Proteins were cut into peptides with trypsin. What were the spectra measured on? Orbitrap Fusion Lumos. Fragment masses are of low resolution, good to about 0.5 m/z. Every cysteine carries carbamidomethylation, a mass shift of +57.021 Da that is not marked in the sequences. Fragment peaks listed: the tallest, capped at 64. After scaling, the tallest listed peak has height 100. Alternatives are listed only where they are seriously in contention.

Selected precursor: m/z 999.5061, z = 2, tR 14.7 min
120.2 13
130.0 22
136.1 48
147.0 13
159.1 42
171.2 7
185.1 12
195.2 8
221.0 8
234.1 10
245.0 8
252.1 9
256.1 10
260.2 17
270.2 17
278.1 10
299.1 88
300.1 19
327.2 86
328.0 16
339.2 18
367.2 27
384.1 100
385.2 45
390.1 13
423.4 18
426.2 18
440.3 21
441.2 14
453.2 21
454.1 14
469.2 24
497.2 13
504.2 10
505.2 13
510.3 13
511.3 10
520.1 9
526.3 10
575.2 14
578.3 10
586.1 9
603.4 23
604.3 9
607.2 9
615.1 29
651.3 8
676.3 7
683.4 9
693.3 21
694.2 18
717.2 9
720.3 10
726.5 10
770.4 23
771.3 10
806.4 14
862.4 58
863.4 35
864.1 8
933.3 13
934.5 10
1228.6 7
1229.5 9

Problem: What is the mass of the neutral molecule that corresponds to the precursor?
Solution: Neutral mass: 1996.998 Da; formula: (m/z − 1.00728) × 2.

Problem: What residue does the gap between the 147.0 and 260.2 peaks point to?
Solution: Taking the difference yields 113.2, in agreement with leucine or isoleucine (L/I), residue mass 113.1.

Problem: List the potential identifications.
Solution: YYGIWSPPTAPNDLYLK
Match confidence: secure
Close rivals: none in contention

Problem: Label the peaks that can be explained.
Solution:
m/z 147.0: y1
m/z 260.2: y2
m/z 423.4: y3
m/z 651.3: y5
m/z 862.4: y7
m/z 1228.6: y11
m/z 615.1: y11^2
m/z 327.2: b2
m/z 384.1: b3
m/z 497.2: b4
m/z 683.4: b5
m/z 770.4: b6
m/z 299.1: a2
m/z 469.2: a4
m/z 159.1: imm. W
m/z 771.3: b6 M+1
m/z 863.4: y7 M+1

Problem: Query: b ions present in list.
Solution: b2, b3, b4, b5 and b6.